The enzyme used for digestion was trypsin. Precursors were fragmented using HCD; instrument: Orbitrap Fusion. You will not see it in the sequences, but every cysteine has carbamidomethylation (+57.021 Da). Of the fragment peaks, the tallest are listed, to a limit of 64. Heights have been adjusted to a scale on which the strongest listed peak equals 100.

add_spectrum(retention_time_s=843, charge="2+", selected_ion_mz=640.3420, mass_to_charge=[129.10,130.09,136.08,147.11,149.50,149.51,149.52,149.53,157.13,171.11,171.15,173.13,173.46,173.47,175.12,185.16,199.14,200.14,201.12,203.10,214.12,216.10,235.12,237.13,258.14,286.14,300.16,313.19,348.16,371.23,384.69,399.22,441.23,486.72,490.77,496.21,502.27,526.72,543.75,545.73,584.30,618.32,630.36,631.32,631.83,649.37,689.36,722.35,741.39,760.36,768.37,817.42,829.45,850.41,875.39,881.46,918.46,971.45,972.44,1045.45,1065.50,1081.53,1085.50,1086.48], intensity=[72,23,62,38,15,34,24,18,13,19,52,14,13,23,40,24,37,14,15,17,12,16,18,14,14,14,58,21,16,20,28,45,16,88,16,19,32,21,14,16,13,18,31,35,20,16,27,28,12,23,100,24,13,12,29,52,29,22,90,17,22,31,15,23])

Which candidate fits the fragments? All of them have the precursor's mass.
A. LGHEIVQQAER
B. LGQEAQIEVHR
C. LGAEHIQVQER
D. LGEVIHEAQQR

Candidate D: LGEVIHEAQQR. Matches (b and y ions) = 4 for A, 2 for B, 2 for C and 12 for D.

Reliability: 99%
Fragment ions: 171.11 b_2+, 175.12 y_1+, 286.14 internal-GEV, 300.16 b_3+, 371.23 a_4+, 384.69 y_6++, 399.22 b_4+, 441.23 y_7++, 490.77 y_8++, 502.27 y_4+, 631.32 y_5+, 631.83 precursor-NH3++, 649.37 b_6+, 768.37 y_6+, 881.46 y_7+